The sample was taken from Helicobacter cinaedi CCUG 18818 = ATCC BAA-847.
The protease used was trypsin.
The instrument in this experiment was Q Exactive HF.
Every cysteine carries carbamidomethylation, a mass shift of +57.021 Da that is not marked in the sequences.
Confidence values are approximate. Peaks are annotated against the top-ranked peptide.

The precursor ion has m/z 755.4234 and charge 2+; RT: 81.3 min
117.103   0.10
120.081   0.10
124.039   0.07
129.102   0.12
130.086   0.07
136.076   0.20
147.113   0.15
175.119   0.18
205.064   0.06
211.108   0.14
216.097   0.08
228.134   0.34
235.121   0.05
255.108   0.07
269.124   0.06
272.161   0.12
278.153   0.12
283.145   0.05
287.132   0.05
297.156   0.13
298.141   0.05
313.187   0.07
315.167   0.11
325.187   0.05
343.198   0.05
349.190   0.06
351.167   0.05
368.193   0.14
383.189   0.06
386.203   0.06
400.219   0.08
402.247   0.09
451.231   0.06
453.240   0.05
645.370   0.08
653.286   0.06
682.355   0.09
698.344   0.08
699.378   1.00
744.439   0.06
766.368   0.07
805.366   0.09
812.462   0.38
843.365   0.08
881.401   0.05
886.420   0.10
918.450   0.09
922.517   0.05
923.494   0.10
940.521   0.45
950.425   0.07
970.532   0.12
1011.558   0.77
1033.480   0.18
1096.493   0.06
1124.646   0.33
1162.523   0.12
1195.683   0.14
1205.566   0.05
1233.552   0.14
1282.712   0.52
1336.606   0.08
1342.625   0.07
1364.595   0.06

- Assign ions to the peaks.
  175.119 y1; 211.108 b2-NH3; 216.097 int QS; 228.134 b2; 272.161 int SAL; 297.156 b3-H2O; 298.141 b3-NH3; 313.187 int LAQ; 315.167 b3; 343.198 int SALA; 368.193 b4-H2O; 386.203 b4; 400.219 int QSAL; 402.247 y3; 682.355 y6-NH3; 699.378 y6; 812.462 y7; 922.517 y8-H2O; 923.494 y8-NH3; 940.521 y8; 1011.558 y9; 1124.646 y10; 1195.683 y11; 1282.712 y12

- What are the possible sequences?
  VQSALAQLPAEVQR (confident)
Probable co-eluting peptide: DRPAYAMIDEAMK (2+, m/z 755.86): 147.113 y1; 278.153 y2; 349.190 y3; 805.366 b7; 918.450 b8; 1033.480 b9; 1162.523 b10; 1233.552 b11; 1364.595 b12